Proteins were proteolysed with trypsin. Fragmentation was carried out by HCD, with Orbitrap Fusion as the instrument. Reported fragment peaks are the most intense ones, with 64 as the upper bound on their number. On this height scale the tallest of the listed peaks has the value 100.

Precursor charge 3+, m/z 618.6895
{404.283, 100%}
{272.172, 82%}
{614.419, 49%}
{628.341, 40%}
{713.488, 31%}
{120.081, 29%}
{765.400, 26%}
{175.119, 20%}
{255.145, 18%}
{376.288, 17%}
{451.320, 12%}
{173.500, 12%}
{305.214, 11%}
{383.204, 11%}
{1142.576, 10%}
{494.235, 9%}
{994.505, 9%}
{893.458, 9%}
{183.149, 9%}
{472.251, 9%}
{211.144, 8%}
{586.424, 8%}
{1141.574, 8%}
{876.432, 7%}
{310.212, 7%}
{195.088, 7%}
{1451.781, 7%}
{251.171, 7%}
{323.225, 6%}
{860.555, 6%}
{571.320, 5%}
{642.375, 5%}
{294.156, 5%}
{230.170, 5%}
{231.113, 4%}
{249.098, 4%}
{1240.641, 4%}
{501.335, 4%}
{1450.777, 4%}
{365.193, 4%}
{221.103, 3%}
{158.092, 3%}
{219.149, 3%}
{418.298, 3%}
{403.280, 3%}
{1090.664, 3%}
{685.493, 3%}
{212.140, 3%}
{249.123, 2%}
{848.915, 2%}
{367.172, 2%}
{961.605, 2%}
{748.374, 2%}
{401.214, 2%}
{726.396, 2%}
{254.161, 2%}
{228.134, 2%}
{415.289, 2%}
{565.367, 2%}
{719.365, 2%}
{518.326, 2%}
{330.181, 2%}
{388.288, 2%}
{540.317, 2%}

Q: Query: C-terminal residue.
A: R = arginine.

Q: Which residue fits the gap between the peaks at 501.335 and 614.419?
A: The spacing comes out at 113.084. That corresponds to leucine or isoleucine (L/I), residue mass 113.084.

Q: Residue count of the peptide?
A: The peptide is 14 residues long.

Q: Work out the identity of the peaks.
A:
120.081 → Imm-F
158.092 → y1-17
175.119 → y1
183.149 → PI-28 internal
195.088 → HG internal
211.144 → PI internal
228.134 → GVA internal
231.113 → FT-18 internal
249.123 → FT internal
254.161 → y2-18
255.145 → y2-17
272.172 → y2
294.156 → HGV internal
305.214 → intact tag
310.212 → PIV internal
365.193 → HGVA internal
367.172 → TQH internal
376.288 → a1
383.204 → y7^2+
401.214 → y3
404.283 → b1
472.251 → y4
501.335 → b2
571.320 → y5
586.424 → a3
614.419 → b3
628.341 → y6
642.375 → b9^2+
685.493 → a4
713.488 → b4
748.374 → y7-17
765.400 → y7
860.555 → b5
876.432 → y8-17
893.458 → y8
961.605 → b6
994.505 → y9
1141.574 → y10
1142.576 → y10 isotope
1240.641 → y11
1450.777 → y13

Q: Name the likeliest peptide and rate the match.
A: (tmtpro)-VPIVFTQHGVAEPR, probability 99%

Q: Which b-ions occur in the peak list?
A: b1, b2, b3, b4, b5, b6 and b9.

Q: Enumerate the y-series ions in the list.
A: y1, y2, y3, y4, y5, y6, y7, y8, y9, y10, y11 and y13.

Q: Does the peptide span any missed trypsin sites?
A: No.